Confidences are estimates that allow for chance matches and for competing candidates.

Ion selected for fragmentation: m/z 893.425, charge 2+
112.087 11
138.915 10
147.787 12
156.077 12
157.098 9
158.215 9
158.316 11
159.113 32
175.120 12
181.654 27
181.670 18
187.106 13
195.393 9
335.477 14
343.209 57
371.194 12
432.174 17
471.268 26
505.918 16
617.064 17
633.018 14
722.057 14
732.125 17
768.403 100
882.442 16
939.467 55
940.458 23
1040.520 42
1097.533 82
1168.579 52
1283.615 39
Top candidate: SVTTNDAGTGNPAEQPAR, firm
Mods: none | Formula: C71H116N24O30 | Bonds covered: 11 of 17 | Source protein: Phosphatidate cytidylyltransferase (cdsA, P9WPF7) | Species: Mycobacterium tuberculosis | Order not fixed by the main ion series: S1-V2, T3-N5, P12-E14, P16-A17
Ion assignments: 175.120 (y1); 343.209 (y3); 471.268 (y4); 768.403 (y7); 882.442 (y8); 939.467 (y9); 1040.520 (y10); 1097.533 (y11); 1168.579 (y12); 1283.615 (y13); 187.106 (b2); 371.194 (b4-H2O); 159.113 (a2); 432.174 (int(TTND)); 112.087 (Imm-R-NH3)

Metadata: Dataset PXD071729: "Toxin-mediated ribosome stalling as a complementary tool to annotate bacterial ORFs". The biological source of the sample is Mycobacterium tuberculosis H37Rv. Proteins were digested with trypsin. Source instrument: Orbitrap Eclipse.